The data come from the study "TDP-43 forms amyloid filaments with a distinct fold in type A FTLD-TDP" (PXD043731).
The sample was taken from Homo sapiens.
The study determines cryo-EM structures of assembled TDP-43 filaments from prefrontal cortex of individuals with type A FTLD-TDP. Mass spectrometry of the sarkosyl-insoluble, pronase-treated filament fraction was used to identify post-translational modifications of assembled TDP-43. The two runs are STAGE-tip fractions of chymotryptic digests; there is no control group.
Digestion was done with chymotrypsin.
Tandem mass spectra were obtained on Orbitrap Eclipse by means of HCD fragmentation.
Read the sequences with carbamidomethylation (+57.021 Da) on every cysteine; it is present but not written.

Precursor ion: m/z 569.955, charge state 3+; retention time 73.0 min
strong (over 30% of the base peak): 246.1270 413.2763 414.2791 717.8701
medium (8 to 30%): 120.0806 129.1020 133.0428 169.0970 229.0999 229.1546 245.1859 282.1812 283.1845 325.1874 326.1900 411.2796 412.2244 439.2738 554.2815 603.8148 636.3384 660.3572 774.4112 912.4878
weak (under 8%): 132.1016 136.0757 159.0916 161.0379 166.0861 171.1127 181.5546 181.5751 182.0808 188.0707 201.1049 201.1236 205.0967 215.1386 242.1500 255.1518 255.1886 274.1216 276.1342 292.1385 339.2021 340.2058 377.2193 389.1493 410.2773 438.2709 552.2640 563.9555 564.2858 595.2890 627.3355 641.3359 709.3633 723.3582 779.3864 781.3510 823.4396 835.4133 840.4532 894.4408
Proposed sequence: CIDLVGRIADRGAEY (prob. 0.99)
Mods: only the fixed ones
Theoretical neutral mass: 1706.8410 Da
Backbone bonds with an ion: 9 of 14
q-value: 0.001
Source protein: Splicing factor 3B subunit 1 (SF3B1, O75533)
Location: 1035-1049
Protein's organism: Homo sapiens
Specificity: one end was not made by the enzyme
Ion assignments:
a1	133.0428
Y immonium	136.0757
y1	182.0808
a2	246.1270
b2	274.1216
b3	389.1493
y10 2+	554.2815
prec-H2O 3+	563.9555
prec-NH3 3+	564.2858
y5	595.2890
y11 2+	603.8148
y12 2+	660.3572
y13-NH3 2+	709.3633
y13 2+	717.8701
y14 2+	774.4112
y7	781.3510
y8	894.4408